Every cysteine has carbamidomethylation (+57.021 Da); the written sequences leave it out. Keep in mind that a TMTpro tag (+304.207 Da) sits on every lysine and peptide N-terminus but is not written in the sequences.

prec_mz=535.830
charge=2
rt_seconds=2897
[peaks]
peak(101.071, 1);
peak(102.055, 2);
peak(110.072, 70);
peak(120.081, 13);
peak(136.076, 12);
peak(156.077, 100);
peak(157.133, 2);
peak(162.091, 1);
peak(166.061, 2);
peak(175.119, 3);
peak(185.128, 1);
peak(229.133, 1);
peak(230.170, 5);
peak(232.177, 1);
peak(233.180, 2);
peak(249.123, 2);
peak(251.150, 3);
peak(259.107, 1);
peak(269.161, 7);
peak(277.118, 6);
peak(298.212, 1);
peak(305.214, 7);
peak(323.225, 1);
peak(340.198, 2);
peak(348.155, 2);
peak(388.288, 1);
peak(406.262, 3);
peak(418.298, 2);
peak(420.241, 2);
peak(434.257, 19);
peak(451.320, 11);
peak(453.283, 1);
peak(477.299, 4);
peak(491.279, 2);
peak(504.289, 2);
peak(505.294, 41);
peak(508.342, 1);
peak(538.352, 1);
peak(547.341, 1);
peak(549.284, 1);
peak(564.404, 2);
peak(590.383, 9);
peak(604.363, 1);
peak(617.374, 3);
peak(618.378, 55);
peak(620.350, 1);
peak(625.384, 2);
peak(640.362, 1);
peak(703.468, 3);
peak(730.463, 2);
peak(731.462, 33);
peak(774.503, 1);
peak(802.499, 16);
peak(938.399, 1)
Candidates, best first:
1) EAILAIH (0.98)
Theoretical neutral mass: 1069.6456 Da
Cleavages seen: 6 of 6
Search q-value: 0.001
From protein: Alpha-actinin-4 (ACTN4, O43707)
Termini: one end was not made by the enzyme
Stretches of unproven order: none
What each peak is: 102.055 imm(E) | 110.072 imm(H) | 156.077 y1 | 157.133 internal-AI-CO | 185.128 internal-AI | 251.150 y2-H2O | 269.161 y2 | 298.212 internal-AIL | 305.214 cleaved tag | 340.198 y3 | 406.262 a1 | 434.257 b1 | 453.283 y4 | 477.299 a2 | 505.294 b2 | 590.383 a3 | 618.378 b3 | 703.468 a4 | 731.462 b4 | 774.503 a5 | 802.499 b5

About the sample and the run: This sample is of Homo sapiens origin. Conditions of this sample: strain: PC3; fraction: 8. Proteins were subjected to digestion with trypsin. Acquisition details: instrument Q Exactive, fragmentation HCD.